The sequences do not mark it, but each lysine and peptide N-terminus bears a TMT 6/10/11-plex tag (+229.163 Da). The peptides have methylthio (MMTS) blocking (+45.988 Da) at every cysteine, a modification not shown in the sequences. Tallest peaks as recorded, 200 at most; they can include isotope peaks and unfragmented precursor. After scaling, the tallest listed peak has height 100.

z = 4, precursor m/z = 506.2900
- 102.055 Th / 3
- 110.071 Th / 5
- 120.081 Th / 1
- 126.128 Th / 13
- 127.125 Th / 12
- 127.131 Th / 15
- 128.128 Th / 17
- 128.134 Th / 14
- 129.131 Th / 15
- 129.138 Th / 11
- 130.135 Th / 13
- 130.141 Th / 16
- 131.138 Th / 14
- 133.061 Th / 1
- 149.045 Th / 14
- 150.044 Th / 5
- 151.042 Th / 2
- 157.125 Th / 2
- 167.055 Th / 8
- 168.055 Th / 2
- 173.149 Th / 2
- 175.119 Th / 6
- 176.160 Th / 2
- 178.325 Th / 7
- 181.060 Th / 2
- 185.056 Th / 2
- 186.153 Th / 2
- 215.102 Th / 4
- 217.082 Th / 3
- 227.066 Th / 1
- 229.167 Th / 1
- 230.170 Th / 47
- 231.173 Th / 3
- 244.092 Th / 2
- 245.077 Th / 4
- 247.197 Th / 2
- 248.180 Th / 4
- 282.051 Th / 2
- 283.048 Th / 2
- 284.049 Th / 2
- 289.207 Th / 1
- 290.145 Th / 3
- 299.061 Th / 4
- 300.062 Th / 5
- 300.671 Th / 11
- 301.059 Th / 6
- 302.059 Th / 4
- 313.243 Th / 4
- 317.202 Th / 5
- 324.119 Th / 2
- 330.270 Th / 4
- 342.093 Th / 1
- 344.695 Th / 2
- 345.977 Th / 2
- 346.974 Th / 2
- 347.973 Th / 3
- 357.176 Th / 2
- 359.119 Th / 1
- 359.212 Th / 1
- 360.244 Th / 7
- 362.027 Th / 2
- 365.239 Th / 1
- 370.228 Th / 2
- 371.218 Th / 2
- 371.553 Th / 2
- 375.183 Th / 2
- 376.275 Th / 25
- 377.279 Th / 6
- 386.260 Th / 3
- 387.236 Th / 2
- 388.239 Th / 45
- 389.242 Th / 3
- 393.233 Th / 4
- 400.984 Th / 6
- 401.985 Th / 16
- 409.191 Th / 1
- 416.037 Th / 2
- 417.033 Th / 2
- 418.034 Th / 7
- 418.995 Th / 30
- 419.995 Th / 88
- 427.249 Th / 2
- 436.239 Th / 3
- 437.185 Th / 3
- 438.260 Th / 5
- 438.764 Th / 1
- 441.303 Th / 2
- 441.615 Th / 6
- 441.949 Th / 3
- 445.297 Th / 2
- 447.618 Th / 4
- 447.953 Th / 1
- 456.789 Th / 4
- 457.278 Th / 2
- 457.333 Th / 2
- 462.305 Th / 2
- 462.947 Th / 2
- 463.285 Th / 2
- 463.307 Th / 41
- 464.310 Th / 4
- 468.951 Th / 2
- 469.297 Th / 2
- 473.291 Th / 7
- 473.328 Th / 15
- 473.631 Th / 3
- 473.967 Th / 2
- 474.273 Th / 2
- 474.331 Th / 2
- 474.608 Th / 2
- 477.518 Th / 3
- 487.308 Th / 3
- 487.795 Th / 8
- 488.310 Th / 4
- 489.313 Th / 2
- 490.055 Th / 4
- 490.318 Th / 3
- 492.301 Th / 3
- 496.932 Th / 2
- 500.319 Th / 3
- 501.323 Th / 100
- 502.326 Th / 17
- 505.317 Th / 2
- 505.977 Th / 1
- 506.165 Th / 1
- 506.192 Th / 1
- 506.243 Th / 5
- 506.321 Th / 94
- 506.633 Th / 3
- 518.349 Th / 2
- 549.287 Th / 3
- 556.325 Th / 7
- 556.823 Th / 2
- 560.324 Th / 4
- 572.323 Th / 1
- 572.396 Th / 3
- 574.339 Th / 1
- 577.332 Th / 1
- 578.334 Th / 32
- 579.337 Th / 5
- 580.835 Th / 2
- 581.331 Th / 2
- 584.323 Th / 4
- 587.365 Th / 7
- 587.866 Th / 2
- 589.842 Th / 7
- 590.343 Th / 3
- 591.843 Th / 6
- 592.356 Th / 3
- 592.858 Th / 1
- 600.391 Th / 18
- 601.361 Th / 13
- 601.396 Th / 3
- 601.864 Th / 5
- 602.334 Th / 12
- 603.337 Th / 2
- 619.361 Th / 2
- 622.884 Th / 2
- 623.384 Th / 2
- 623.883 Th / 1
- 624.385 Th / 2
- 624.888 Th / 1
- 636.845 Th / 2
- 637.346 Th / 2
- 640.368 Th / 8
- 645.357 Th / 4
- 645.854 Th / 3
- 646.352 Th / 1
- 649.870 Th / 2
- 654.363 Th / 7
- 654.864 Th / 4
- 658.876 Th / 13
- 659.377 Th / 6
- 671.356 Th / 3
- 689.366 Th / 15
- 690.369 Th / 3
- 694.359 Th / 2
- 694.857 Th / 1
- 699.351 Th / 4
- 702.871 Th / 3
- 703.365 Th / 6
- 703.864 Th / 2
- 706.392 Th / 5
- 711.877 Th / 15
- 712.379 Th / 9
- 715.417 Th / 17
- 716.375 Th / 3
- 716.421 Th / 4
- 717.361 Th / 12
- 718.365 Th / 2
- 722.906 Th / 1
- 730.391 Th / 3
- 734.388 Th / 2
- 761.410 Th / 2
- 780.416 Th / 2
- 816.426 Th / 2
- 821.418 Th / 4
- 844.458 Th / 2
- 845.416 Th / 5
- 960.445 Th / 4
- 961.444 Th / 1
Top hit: SALVDEKDQDSK
ID confidence: 99%
Chemical formula: C78[13C]12H151N18[15N]3O30; Calculated mass: 2021.1249 Da; Mass error: +2.9 ppm; Matched intensity: 57%; Bond coverage: 11 of 11; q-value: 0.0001; Protein: Glutaredoxin-related protein 5, mitochondrial (Glrx5, Q80Y14); Protein's organism: Mus musculus; Order taken from the database: none
Explained peaks:
* 501.323 = b3
* 230.170 = tag ion
* 388.239 = b2
* 463.307 = y2
* 578.334 = y3
* 376.275 = y1
* 600.391 = b4
* 715.417 = b5
* 502.326 = b3 isotope
* 128.128 = reporter
* 130.141 = reporter
* 711.877 = y8++
* 129.131 = reporter
* 127.131 = reporter
* 689.366 = y4-NH3
* 473.328 = a3
* 131.138 = reporter
* 128.134 = reporter
* 130.135 = reporter
* 658.876 = b8++
* 601.361 = b7++
* 126.128 = reporter
* 717.361 = internal DEKD
* 602.334 = internal DEK
* 127.125 = reporter
* 129.138 = reporter
* 712.379 = y8++ isotope
* 589.842 = y6++
* 360.244 = a2
* 654.363 = y7++
* 473.291 = internal KD
* 659.377 = b8++ isotope
* 703.365 = y8-NH3++
* 377.279 = y1 isotope
* 317.202 = b1
* 706.392 = y4
* 579.337 = y3 isotope
* 601.864 = b7++ isotope
* 716.421 = b5 isotope
* 821.418 = y5
* 464.310 = y2 isotope
* 245.077 = internal DE
* 645.357 = y7-H2O++
* 584.323 = internal DEK-H2O
* 215.102 = internal VD
* 654.864 = y7++ isotope
* 560.324 = y3-H2O
* 389.242 = b2 isotope
* 102.055 = imm(E)
* 231.173 = tag ion isotope
* 487.308 = internal EK
* 702.871 = y8-H2O++
* 716.375 = internal KDQD
* 690.369 = y4-NH3 isotope
* 592.356 = b7-H2O++
* 601.396 = b4 isotope
* 645.854 = y7-H2O++ isotope
* 217.082 = internal DE-CO
* 730.391 = internal EKDQ
* 590.343 = y6++ isotope
* 572.396 = a4
* 718.365 = internal DEKD isotope
* 244.092 = internal DQ
* 445.297 = y2-H2O
* 703.864 = y8-NH3++ isotope
* 844.458 = b6
* 370.228 = b2-H2O
* 649.870 = b8-H2O++
* 581.331 = y6-NH3++
* 580.835 = y6-H2O++
* 603.337 = internal DEK isotope
* 344.695 = y4-H2O++
* 780.416 = b10++
* 761.410 = y9++
* 469.297 = internal EK-H2O
* 359.119 = internal DQD
* 227.066 = internal DE-H2O
* 722.906 = b9++
* 646.352 = y7-H2O++ 2nd isotope
* 289.207 = a1
* 592.858 = b7-H2O++ isotope

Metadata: organism=Mus musculus. The proteins were cleaved with trypsin. Source instrument: Orbitrap Fusion Lumos.